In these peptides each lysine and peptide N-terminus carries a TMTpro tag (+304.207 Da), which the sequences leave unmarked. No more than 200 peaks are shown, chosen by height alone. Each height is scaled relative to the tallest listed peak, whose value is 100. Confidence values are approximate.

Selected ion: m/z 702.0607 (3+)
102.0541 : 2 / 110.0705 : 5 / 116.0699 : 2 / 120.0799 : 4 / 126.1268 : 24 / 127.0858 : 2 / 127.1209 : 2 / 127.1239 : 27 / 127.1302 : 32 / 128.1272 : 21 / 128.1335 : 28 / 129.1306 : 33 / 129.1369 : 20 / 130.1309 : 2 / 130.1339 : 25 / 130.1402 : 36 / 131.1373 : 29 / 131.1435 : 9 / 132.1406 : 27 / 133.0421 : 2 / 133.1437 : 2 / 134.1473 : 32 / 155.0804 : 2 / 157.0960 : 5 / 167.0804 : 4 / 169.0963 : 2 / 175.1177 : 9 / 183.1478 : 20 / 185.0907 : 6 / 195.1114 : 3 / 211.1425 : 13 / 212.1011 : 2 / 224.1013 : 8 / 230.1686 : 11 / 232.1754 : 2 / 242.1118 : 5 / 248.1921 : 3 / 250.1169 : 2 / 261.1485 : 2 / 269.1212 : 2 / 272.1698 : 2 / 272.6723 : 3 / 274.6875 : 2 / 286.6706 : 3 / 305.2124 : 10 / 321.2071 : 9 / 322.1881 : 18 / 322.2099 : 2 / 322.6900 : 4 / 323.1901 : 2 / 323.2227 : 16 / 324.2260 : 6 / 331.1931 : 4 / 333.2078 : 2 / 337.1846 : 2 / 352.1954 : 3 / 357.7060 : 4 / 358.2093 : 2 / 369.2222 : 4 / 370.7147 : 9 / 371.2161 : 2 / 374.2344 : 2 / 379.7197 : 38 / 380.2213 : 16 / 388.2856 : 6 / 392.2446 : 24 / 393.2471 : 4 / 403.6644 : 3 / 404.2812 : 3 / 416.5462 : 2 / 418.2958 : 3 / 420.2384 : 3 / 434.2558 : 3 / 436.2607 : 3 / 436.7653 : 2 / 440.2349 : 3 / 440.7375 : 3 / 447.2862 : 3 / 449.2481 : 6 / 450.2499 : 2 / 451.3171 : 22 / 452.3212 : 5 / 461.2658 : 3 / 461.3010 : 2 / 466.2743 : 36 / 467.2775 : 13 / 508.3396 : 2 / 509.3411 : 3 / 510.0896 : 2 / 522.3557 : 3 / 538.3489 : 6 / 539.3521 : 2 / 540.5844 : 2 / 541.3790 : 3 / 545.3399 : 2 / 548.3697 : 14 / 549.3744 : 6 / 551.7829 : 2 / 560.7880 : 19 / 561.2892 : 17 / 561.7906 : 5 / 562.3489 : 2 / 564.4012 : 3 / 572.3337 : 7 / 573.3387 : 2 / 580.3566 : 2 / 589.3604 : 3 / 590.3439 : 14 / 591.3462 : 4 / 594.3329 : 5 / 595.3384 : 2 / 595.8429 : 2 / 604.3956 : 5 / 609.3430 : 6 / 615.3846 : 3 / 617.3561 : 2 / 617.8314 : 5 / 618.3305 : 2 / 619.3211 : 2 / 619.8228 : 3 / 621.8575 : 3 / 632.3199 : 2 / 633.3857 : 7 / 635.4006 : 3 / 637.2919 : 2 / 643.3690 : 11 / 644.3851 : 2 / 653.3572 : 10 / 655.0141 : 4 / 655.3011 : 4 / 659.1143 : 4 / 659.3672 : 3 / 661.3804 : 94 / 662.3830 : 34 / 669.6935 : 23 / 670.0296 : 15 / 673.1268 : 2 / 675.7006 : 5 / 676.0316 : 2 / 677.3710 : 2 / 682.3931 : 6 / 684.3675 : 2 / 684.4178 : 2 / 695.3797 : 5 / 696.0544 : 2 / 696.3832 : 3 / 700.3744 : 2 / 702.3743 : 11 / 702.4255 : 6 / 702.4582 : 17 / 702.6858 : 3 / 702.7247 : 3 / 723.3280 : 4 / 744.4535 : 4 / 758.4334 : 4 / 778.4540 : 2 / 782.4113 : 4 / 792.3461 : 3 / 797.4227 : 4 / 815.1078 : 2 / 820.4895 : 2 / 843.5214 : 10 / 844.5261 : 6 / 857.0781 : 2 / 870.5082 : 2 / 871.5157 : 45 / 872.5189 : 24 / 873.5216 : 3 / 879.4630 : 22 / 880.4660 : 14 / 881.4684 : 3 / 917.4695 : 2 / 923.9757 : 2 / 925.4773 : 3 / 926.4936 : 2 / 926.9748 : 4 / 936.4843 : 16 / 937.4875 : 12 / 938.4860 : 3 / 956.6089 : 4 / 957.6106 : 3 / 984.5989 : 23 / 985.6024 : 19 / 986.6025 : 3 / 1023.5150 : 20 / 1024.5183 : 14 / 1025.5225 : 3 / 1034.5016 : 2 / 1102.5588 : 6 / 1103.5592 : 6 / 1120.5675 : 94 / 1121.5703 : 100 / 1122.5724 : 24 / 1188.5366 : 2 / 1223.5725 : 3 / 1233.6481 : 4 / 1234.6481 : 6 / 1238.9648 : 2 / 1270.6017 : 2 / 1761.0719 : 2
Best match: SPTAPILPSGPSTQPPPR (0.99)
Modifications: only the fixed ones
Chemical formula: C88[13C]7H155N23[15N]2O28
Precursor mass error: -2.2 ppm
Matched intensity: 72%
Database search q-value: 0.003
Neutral mass: 2103.160 Da
Termini: one end was not made by the enzyme
Residues whose order the peaks leave open: P2-T3
Fragment ions: y11 13C at 1121.57; b4 at 661.38; y11 at 1120.57; b6 at 871.52; y4 at 466.27; tag reporter at 130.14; b4 13C at 662.38; tag reporter at 129.13; tag reporter at 134.15; tag reporter at 127.13; tag reporter at 131.14; tag reporter at 128.13; tag reporter at 127.12; tag reporter at 132.14; tag reporter at 130.13; y11 13C2 at 1122.57; b1 at 392.24; tag reporter at 126.13; b6 13C at 872.52; b7 at 984.60; y8 at 879.46; tag reporter at 128.13; tag reporter at 129.14; internal PI-CO at 183.15; y10 at 1023.52; b7 13C at 985.60; y11++ at 560.79; y11++ 13C at 561.29; y9 at 936.48; y10 13C at 1024.52; y8 13C at 880.47; b3 at 590.34; y4 13C at 467.28; internal PI at 211.14; y9 13C at 937.49; b4-H2O at 643.37; a6 at 843.52; tag ion at 305.21; y1 at 175.12; tag reporter at 131.14; internal PSG-H2O at 224.10; b3-H2O at 572.33; a4 at 633.39; y4-NH3 at 449.25; y11-H2O at 1102.56; a6 13C at 844.53; internal PS at 185.09; y11-H2O 13C at 1103.56; internal PIL at 324.23; y12 13C at 1234.65; internal PS-CO at 157.10; y5 at 594.33; internal PSG at 242.11; y6 at 695.38; y11++ 13C2 at 561.79; y3 at 369.22; b3 13C at 591.35; b5 at 758.43; internal PS-H2O at 167.08; b1 13C at 393.25; y12 at 1233.65; y7 at 782.41; a7 at 956.61; b6 13C2 at 873.52; prec-H2O+++ 13C at 696.38; y3-NH3 at 352.20; b7 13C2 at 986.60; internal PP at 195.11; y10 13C2 at 1025.52; y8 13C2 at 881.47; y8++ at 440.23; y9 13C2 at 938.49; a7 13C at 957.61; y8++ 13C at 440.74; y11-H2O++ at 551.78; internal GP-CO at 127.09; y4-NH3 13C at 450.25; prec-H2O+++ at 696.05; b3-H2O 13C at 573.34; a3 at 562.35; tag reporter at 130.13; internal GP at 155.08; tag reporter at 133.14; y2 at 272.17; tag reporter at 127.12; a2 at 461.30; internal AP at 169.10; y5 13C at 595.34; y6-H2O at 677.37

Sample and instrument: Sample conditions: fraction: 7. Digestion enzyme: trypsin. Fragmented by HCD.